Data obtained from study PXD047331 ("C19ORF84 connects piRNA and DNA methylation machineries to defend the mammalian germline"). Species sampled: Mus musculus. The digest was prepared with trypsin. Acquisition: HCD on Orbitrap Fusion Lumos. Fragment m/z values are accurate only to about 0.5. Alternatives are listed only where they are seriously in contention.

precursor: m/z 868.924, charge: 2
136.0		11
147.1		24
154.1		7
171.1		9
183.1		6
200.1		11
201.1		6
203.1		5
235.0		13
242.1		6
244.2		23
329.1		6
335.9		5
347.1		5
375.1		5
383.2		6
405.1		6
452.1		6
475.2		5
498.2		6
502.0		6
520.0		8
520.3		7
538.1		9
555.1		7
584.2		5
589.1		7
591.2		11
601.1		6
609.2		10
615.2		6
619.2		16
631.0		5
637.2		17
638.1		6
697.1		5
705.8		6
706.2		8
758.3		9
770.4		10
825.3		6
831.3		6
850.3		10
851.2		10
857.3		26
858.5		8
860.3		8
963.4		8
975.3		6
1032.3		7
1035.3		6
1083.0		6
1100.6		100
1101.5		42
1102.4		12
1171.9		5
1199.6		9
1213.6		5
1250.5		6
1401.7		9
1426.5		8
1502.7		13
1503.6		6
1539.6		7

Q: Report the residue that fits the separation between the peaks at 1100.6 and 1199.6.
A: gap=99.0; residue=valine (V); residue mass=99.1

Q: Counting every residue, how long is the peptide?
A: 16 residues in total.

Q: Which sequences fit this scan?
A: SM[Oxidation]TSDVPGDLDFLVPK (0.99)

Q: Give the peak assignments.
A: 147.1 [y1], 235.0 [b2], 244.2 [y2], 335.9 [b3], 405.1 [b4-H2O], 520.0 [b5-H2O], 538.1 [b5], 591.2 [y11-H2O++], 609.2 [a6], 619.2 [b6-H2O], 637.2 [b6], 638.1 [b6 iso1], 706.2 [a7], 1100.6 [y10], 1101.5 [y10 iso1], 1199.6 [y11], 1401.7 [y13], 1502.7 [y14], 1503.6 [y14 iso1]

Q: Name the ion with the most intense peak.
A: The ion observed at m/z 1100.6 is y10. It represents the last 10 residues (PGDLDFLVPK), charge 1+.